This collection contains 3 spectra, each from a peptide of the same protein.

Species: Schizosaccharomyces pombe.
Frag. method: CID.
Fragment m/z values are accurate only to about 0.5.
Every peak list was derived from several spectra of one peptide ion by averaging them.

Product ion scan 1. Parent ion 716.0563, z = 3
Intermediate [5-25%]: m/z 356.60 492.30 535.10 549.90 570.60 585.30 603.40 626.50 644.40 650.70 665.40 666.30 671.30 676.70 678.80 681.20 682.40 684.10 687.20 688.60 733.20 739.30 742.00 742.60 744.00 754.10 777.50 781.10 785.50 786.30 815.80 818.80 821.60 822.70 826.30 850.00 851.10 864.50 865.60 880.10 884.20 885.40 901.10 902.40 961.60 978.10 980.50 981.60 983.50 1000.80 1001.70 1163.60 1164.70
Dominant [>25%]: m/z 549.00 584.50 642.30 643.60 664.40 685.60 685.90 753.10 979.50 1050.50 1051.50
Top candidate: RKPIFPPFIADSLSEATEK
Match confidence: firm
Fragment matches:
b8++: 492.30
b9++: 549.00
b10++: 584.50
b11++: 642.30
y6+: 664.40
y6+ 13C: 665.40
b12++: 685.60
b13++: 742.00
y14++: 753.10
y7+: 777.50
b14++: 785.50
b15++: 850.00
y8+: 864.50
y9+: 979.50
y9+ 13C: 980.50
b18++: 1000.80
y10+: 1050.50
y10+ 13C: 1051.50
y11+: 1163.60

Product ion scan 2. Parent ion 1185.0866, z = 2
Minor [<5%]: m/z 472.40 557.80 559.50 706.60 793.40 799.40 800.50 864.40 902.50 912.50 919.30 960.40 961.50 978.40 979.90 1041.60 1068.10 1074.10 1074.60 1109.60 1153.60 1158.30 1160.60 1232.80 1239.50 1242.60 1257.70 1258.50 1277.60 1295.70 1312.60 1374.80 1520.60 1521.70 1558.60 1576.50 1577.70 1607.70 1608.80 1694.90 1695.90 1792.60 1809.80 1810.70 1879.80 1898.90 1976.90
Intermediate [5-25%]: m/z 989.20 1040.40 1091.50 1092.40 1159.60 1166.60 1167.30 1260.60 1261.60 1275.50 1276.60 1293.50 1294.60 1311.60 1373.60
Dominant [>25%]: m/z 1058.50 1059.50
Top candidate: SFGTPANSSFITTPPASFSPDIK
Match confidence: firm
Fragment matches:
y7+: 793.40
y8+: 864.40
y9+: 961.50
b10-H2O+: 978.40
y19++: 989.20
y10+: 1058.50
y10+ 13C: 1059.50
y21++: 1068.10
b11-H2O+: 1091.50
b11+: 1109.60
y11+: 1159.60
y11+ 13C: 1160.60
y12-H2O+: 1242.60
y12+: 1260.60
y12+ 13C: 1261.60
b13-H2O+: 1293.50
b13+: 1311.60
b13+ 13C: 1312.60
y13+: 1373.60
y15+: 1607.70
y15+ 13C: 1608.80
y16+: 1694.90
y16+ 13C: 1695.90

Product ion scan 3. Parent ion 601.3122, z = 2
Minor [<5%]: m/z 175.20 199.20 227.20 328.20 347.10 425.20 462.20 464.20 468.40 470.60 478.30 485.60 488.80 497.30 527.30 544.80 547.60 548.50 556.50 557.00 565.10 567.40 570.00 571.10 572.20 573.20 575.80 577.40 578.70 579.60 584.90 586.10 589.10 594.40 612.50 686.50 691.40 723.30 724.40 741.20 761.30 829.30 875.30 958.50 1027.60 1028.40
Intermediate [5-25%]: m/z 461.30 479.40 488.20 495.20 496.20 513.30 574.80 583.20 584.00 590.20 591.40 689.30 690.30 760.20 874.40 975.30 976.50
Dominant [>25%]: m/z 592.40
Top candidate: LLTNAVENGDR
Match confidence: firm
Fragment matches:
a2+: 199.20
b2+: 227.20
b3+: 328.20
y3+: 347.10
y4+: 461.30
y9++: 488.20
b5-H2O+: 495.20
b5+: 513.30
y10++: 544.80
y5-H2O+: 572.20
y5+: 590.20
precursor-H2O++: 592.40
y6+: 689.30
y6+ 13C: 690.30
b7-NH3+: 724.40
y7+: 760.20
y7+ 13C: 761.30
y8+: 874.40
y8+ 13C: 875.30
y9+: 975.30

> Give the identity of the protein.
ATP-dependent helicase fft3 (fft3, O42861).

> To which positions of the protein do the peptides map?
RKPIFPPFIADSLSEATEK (24-42), SFGTPANSSFITTPPASFSPDIK (364-386), LLTNAVENGDR (769-779).

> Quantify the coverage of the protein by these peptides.
Residue count: 53 covered of 922 total (6%).